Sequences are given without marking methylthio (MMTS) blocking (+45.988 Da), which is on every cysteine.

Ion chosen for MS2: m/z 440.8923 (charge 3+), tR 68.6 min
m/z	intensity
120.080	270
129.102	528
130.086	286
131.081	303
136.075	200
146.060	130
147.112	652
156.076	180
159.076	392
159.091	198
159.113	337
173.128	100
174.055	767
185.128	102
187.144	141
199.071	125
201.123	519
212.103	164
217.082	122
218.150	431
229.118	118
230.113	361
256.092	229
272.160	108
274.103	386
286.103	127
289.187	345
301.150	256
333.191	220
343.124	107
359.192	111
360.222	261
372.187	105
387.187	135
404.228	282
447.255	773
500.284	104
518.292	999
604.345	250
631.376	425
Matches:
1. ASDLSSELASAAAK [0.99]
Modifications: none | Formula: C54H93N15O23 | Monoisotopic mass: 1319.6569 Da | Matched intensity: 71% | Backbone bonds with an ion: 10 of 13 | Order not fixed by the main ion series: A1-S2, S5-E7
Assignments: 147.112 -> y1 +K; 218.150 -> y2 +A; 289.187 -> y3 +A; 360.222 -> y4 +A; 447.255 -> y5 +S; 518.292 -> y6 +A; 631.376 -> y7 +L; 159.076 -> b2 +AS; 274.103 -> b3 +D; 387.187 -> b4 +L; 129.102 -> y1-H2O; 130.086 -> y1-NH3; 201.123 -> y2-NH3; 272.160 -> y3-NH3; 500.284 -> y6-H2O; 256.092 -> b3-H2O; 131.081 -> a2; 359.192 -> a4; 185.128 -> int. LA; 199.071 -> int. SE-H2O; 212.103 -> int. ASA-H2O; 217.082 -> int. SE; 229.118 -> int. DL; 230.113 -> int. ASA; 301.150 -> int. ASAA

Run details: The sample analysed here came from Marchantia polymorpha. Digestion was done with trypsin. Note that the data were acquired on Orbitrap Exploris 480 with HCD fragmentation.